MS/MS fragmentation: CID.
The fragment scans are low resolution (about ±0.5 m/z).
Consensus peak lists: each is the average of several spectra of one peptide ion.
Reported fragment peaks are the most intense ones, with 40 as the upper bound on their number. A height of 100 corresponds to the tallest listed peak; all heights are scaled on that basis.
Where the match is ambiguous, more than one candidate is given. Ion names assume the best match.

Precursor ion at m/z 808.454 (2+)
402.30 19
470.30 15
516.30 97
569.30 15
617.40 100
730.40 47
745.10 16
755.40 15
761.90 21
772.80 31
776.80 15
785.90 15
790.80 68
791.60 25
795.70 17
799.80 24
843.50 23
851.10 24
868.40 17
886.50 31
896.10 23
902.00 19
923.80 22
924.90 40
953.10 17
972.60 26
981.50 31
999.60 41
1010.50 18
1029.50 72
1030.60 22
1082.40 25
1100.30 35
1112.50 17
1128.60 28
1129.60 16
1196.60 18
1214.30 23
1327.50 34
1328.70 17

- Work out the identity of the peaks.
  {"402.30": "y3+", "516.30": "y4+", "617.40": "y5+", "730.40": "y6+", "843.50": "y7+", "972.60": "y8+", "1029.50": "y9+", "1128.60": "y10+", "886.50": "b9+", "999.60": "b10+", "1327.50": "b13+", "470.30": "b5-H2O+", "569.30": "b6-H2O+", "755.40": "b8-H2O+", "868.40": "b9-H2O+", "981.50": "b10-H2O+", "1196.60": "b12-H2O+", "1030.60": "y9+ M+1", "1129.60": "y10+ M+1"}

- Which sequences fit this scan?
  SLSSLVGEILTNINR (confidence 99%)

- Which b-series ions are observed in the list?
  b9, b10 and b13.